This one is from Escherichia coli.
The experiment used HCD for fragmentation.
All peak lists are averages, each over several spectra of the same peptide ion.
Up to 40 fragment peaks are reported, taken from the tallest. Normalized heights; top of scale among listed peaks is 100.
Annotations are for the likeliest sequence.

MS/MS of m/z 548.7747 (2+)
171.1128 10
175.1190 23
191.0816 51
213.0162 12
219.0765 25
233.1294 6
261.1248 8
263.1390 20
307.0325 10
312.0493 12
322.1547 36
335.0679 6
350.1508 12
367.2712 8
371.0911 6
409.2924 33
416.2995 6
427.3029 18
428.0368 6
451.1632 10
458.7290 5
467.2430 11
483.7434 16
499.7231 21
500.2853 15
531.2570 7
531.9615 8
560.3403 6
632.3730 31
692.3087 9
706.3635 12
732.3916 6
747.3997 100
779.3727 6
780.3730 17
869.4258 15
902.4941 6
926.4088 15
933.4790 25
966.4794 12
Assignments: 175.1190 -> y1 +R, 416.2995 -> y3 +IK, 632.3730 -> y5 +SE, 747.3997 -> y6 +D, 933.4790 -> y7 +W, 467.2430 -> y7(2+), 350.1508 -> b2 +YW, 458.7290 -> y7-NH3(2+), 322.1547 -> a2
Candidates:
1. YWDSEIKR, 99%
Matched intensity: 38%; Backbone bonds with an ion: 5 of 7; Protein match: Bifunctional protein PutA (putA, P09546); Organism: Escherichia coli